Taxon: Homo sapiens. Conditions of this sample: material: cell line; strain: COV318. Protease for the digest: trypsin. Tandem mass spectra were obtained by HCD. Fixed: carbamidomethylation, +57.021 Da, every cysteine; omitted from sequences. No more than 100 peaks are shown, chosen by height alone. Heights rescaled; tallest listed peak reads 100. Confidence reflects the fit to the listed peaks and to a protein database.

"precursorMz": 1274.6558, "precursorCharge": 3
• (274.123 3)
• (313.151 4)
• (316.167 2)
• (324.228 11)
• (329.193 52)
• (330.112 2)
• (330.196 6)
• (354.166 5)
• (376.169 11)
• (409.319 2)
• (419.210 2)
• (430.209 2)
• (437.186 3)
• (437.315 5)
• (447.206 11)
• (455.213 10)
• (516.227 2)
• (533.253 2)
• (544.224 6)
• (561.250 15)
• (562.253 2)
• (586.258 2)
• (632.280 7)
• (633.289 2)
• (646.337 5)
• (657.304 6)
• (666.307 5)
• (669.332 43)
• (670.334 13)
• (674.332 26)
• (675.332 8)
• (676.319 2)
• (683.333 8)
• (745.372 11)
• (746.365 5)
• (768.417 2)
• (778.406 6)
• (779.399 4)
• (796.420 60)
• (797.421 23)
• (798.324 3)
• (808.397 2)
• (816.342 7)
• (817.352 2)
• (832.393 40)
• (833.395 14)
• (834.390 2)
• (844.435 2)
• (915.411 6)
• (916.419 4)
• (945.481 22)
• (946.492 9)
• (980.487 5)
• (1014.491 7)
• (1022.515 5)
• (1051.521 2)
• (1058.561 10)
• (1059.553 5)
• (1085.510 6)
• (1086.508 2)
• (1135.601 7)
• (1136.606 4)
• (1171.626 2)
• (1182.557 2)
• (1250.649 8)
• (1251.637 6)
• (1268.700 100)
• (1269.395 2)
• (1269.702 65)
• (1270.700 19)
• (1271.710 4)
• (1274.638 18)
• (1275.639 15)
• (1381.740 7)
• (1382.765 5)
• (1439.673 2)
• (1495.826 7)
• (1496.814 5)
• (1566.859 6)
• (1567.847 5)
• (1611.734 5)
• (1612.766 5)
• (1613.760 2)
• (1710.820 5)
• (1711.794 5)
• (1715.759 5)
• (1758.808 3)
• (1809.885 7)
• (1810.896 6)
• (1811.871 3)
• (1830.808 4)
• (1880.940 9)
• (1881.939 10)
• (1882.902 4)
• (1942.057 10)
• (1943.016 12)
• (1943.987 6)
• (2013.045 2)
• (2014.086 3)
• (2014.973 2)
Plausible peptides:
* [-17.0265]-QLESNKIPELDMTEVVAPFMANIPLLLYPQDGPR: 0.99
PTMs: cyclisation to pyroglutamate on the N-terminus | Chemical formula: C173H273N41O52S2 | Theoretical neutral mass: 3820.9420 Da | Error: +0.9 ppm | Explained intensity: 74% | Bond coverage: 18 of 33 | Organism: Homo sapiens | Observed mass: 3820.946 Da | Order taken from the database: Q1-E3, S4-K6, P8-E9, D11-E14, P18-M20, N22-I23, P29-D31, G32-R34
Peaks accounted for:
- 316.167: int APF
- 324.228: int IPL
- 329.193: y3
- 330.196: y3 13C
- 354.166: b3
- 376.169: int PFM
- 430.209: int MANI
- 437.315: int IPLL
- 447.206: int APFM
- 455.213: int PELD
- 561.250: int PFMAN
- 562.253: int PFMAN 13C
- 666.307: b6-NH3
- 669.332: y6
- 670.334: y6 13C
- 674.332: int PFMANI
- 675.332: int PFMANI 13C
- 683.333: b6
- 778.406: b7-H2O
- 779.399: b7-NH3
- 796.420: b7
- 797.421: b7 13C
- 832.393: y7
- 833.395: y7 13C
- 945.481: y8
- 946.492: y8 13C
- 980.487: b18-H2O++
- 1022.515: b9
- 1058.561: y9
- 1135.601: b10
- 1136.606: b10 13C
- 1171.626: y10
- 1268.700: y11
- 1269.702: y11 13C
- 1270.700: y11 13C2
- 1271.710: y11 13C3
- 1495.826: y13
- 1566.859: y14
- 1611.734: b14
- 1710.820: b15
- 1809.885: b16
- 1810.896: b16 13C
- 1880.940: b17
- 1881.939: b17 13C
- 1942.057: y17
- 2013.045: y18